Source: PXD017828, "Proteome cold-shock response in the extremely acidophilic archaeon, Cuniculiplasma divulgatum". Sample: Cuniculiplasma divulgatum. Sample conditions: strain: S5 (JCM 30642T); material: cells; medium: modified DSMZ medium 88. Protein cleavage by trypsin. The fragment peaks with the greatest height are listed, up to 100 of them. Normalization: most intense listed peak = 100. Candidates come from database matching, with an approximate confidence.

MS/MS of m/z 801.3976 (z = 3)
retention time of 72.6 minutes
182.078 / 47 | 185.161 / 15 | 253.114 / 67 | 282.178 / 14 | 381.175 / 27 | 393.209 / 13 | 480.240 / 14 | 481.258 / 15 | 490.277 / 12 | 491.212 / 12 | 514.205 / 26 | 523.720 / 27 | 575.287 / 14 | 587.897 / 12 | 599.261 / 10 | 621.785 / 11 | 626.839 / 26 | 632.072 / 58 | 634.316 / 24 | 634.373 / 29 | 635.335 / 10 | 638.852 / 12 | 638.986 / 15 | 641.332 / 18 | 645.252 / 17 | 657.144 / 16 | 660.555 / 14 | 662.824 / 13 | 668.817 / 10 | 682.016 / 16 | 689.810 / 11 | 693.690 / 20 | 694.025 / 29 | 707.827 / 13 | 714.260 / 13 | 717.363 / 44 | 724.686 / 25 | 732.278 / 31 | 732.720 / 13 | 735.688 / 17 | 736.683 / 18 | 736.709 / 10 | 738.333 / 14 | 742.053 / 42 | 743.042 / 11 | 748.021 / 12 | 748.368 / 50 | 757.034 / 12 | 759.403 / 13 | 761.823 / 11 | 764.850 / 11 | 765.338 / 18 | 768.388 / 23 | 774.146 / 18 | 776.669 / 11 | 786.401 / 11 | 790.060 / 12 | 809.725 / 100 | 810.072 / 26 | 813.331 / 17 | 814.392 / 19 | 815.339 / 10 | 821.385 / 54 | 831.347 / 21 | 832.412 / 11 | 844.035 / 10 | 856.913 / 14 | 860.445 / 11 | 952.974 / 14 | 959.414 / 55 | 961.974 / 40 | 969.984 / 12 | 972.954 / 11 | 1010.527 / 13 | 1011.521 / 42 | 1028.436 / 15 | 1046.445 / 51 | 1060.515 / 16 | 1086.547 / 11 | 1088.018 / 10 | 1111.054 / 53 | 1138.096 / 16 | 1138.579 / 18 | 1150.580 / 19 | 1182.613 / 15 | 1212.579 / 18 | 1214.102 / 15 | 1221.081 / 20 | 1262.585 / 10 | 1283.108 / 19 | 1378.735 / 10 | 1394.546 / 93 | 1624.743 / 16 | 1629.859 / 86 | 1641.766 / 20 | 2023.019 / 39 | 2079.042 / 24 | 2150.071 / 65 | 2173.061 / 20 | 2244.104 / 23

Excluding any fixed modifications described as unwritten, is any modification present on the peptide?
No, none to report.

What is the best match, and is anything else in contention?
DHNFMSVQSPVATNLPLAVGAAY (prob. 0.99)

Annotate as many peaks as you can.
y1 = 182.078, y2 = 253.114, y4 = 381.175, y5 = 480.240, b4 = 514.205, b5 = 645.252, b6 = 732.278, b7 = 831.347, b8 = 959.414, b9 = 1046.445, b9++ = 523.720, b11++ = 621.785, b13++ = 707.827, b14++ = 764.850, b15 = 1641.766, b15++ = 821.385, b18++ = 961.974, b19++ = 1011.521, b20 = 2079.042, b21 = 2150.071, b22++ = 1111.054, b6-H2O = 714.260, b7-H2O = 813.331, b9-H2O = 1028.436, b15-NH3 = 1624.743, b18-H2O++ = 952.974

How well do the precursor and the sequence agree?
The theoretical m/z is 801.3985, which gives an error of -1.1 ppm.

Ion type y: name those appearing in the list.
y1, y2, y4 and y5.

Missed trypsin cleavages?
No, none.

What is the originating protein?
2-oxoacid dehydrogenase multienzyme complex, 2-oxoacid decarboxylase (E1) component subunit alpha (CPM_0222, A0A1R4A573), residues 104 to 126 (other genes whose proteins hold it: 1).